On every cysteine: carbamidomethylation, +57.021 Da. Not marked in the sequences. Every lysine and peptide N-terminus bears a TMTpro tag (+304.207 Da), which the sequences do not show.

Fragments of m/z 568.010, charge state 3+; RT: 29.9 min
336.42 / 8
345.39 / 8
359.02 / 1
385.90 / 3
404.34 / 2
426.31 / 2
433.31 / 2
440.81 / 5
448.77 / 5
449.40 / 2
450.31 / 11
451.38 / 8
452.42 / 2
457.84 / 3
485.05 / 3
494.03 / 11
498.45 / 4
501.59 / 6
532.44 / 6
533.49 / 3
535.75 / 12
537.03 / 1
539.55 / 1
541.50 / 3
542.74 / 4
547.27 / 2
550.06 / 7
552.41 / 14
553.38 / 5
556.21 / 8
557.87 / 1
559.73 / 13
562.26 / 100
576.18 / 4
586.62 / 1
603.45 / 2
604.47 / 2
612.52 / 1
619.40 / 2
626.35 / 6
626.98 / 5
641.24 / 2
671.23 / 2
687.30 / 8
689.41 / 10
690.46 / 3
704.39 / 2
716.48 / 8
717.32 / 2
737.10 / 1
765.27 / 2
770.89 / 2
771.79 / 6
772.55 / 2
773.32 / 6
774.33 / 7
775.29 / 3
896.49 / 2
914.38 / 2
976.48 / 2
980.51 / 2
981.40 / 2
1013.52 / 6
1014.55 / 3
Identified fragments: 345.39 [y3^2]; 404.34 [b1]; 457.84 [b6^2]; 494.03 [y6^2]; 532.44 [b2]; 533.49 [b2 13C]; 552.41 [y2]; 553.38 [y2 13C]; 562.26 [parent-18^3]; 626.35 [b9^2]; 689.41 [y3]; 690.46 [y3 13C]; 716.48 [b4]; 717.32 [b4 13C]
Match: VQPSPTVHTK, probability 99%
Molecular formula: C64[13C]14H130N16[15N]4O21 | Calculated monoisotopic mass: 1701.0070 Da | Intensity explained: 48% | Bonds covered: 7 of 9 | Order not fixed by the main ion series: P3-S4, P5-T6

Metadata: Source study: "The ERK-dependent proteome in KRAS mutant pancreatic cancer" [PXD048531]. organism=Homo sapiens. The sample: material: cultured cells; health: pancreatic ductal adenocarcinoma (KRAS mutant); extract: total peptides (global proteome); multiplexed conditions: SCH772984 1 uM vs vehicle (DMSO), 1 h and 24 h; fraction: 8. Peptides were generated by digestion with trypsin. Which instrument and fragmentation? Orbitrap Fusion Lumos and CID. Fragment m/z values are accurate only to about 0.5.